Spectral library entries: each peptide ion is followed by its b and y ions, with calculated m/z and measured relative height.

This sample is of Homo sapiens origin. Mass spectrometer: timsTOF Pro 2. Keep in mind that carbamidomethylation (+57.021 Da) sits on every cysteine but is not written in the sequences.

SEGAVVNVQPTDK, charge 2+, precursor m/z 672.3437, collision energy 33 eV
262.140: 66 (y2) / 274.103: 27 (b3) /
345.140: 9 (b4) / 444.209: 74 (b5) /
460.240: 56 (y4) / 543.277: 11 (b6) /
588.299: 9 (y5) / 657.320: 24 (b7) /
687.367: 42 (y6) / 756.389: 55 (b8) /
801.410: 51 (y7) / 884.447: 9 (b9) /
900.479: 100 (y8) / 999.547: 46 (y9) /
1070.584: 58 (y10) / 1082.548: 47 (b11) /
1127.605: 10 (y11)

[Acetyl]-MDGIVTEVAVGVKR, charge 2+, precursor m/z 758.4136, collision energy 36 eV
289.085: 28 (b2) / 303.214: 16 (y2) /
346.107: 100 (b3) / 459.191: 48 (b4) /
459.304: 30 (y4) / 558.259: 32 (b5) /
558.372: 25 (y5) / 629.409: 36 (y6) /
659.307: 16 (b6) / 728.478: 40 (y7) /
788.349: 27 (b7) / 857.520: 74 (y8) /
887.418: 11 (b8) / 958.455: 21 (b9) /
958.568: 30 (y9) / 1057.636: 21 (y10) /
1170.720: 5 (y11) / 1342.769: 22 (y13)

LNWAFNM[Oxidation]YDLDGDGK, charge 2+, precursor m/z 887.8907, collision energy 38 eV
204.134: 54 (y2) / 228.134: 33 (b2) /
376.183: 43 (y4) / 414.214: 30 (b3) /
485.251: 47 (b4) / 491.210: 100 (y5) /
604.294: 59 (y6) / 632.319: 32 (b5) /
719.321: 43 (y7) / 746.362: 31 (b6) /
882.384: 30 (y8) / 893.397: 7 (b7) /
1029.419: 7 (y9) / 1056.461: 13 (b8) /
1143.462: 31 (y10) / 1171.488: 7 (b9) /
1290.531: 36 (y11) / 1361.568: 33 (y12) /
1547.647: 36 (y13)

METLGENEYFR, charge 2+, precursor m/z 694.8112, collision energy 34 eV
261.090: 23 (b2) / 322.187: 18 (y2) /
362.138: 25 (b3) / 475.222: 21 (b4) /
485.251: 18 (y3) / 532.244: 27 (b5) /
614.293: 14 (y4) / 661.286: 14 (b6) /
728.336: 29 (y5) / 775.329: 8 (b7) /
857.379: 26 (y6) / 904.372: 4 (b8) /
914.400: 100 (y7) / 1027.484: 17 (y8) /
1067.435: 8 (b9) / 1128.532: 22 (y9) /
1214.503: 14 (b10) / 1257.575: 19 (y10)

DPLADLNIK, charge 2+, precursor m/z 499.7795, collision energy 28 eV
213.087: 18 (b2) / 326.171: 20 (b3) /
374.240: 33 (y3) / 397.208: 17 (b4) /
487.324: 24 (y4) / 512.235: 14 (b5) /
602.351: 63 (y5) / 625.319: 7 (b6) /
673.388: 100 (y6) / 739.362: 19 (b7) /
786.472: 82 (y7) / 852.446: 8 (b8)

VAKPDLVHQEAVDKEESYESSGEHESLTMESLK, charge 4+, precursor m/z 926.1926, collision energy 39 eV
594.822: 32 (b11²⁺) / 680.824: 91 (y12²⁺) /
701.870: 31 (b13²⁺) / 708.360: 26 (y6) /
723.440: 42 (b7) / 821.444: 65 (y7) /
860.499: 27 (b8) / 908.476: 79 (y8) /
957.425: 100 (y17²⁺) / 1037.518: 56 (y9) /
1086.468: 47 (y19²⁺) / 1174.577: 43 (y10) /
1293.082: 89 (y23²⁺)